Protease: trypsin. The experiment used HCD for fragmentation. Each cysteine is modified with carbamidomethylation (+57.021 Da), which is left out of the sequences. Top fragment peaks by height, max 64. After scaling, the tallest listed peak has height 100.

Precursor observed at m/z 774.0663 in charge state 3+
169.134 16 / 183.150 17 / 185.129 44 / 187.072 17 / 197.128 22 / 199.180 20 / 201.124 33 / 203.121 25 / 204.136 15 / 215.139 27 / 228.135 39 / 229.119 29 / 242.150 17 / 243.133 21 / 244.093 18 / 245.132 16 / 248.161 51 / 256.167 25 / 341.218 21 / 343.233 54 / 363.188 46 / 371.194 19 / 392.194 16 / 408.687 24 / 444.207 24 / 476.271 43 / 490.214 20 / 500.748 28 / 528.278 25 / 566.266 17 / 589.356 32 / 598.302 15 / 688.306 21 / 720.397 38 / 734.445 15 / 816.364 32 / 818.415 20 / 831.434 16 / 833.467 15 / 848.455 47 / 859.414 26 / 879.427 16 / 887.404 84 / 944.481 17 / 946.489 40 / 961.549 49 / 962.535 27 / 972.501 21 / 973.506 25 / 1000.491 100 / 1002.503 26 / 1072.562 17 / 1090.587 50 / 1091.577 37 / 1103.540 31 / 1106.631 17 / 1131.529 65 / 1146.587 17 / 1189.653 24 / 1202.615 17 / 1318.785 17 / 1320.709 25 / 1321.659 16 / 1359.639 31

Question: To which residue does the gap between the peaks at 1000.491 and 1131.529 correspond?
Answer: A residue mass of 131.040, that of methionine (M), matches the observed gap of 131.038.

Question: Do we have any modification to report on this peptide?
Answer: None to report.

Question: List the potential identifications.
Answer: LREECQALMVELQMLLDTK
Certainty: firm
Other contenders: none in contention

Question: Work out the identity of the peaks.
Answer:
1000.491	b(8)
887.404	b(7)
1131.529	b(9)
248.161	y(2)
1090.587	y(9)
848.455	y(7)
363.188	y(3)
185.129	AL internal
476.271	y(4)
720.397	y(6)
201.124	VE-CO internal
589.356	y(5)
816.364	b(6)
1103.540	a(9)
1359.639	b(11)
229.119	VE internal
500.748	b(8)^2+
215.139	EL-CO internal
859.414	a(7)
528.278	b(4)
408.687	b(6)^2+
444.207	b(7)^2+
1189.653	y(10)
688.306	b(5)
243.133	EL internal
371.194	ELQ internal
566.266	b(9)^2+
1072.562	y(9)-H2O
242.150	LQ internal
245.132	LM internal
831.434	y(7)-NH3

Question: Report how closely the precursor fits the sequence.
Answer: The calculated m/z comes out at 774.0618, for an error of +5.8 ppm.

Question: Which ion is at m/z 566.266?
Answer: m/z: 566.266 | Ion: b(9)^2+ | Description: the first 9 residues (LREECQALM), charge 2+

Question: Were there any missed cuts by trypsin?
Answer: 1 found, after R2.

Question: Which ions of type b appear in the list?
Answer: b4, b5, b6, b7, b8, b9 and b11.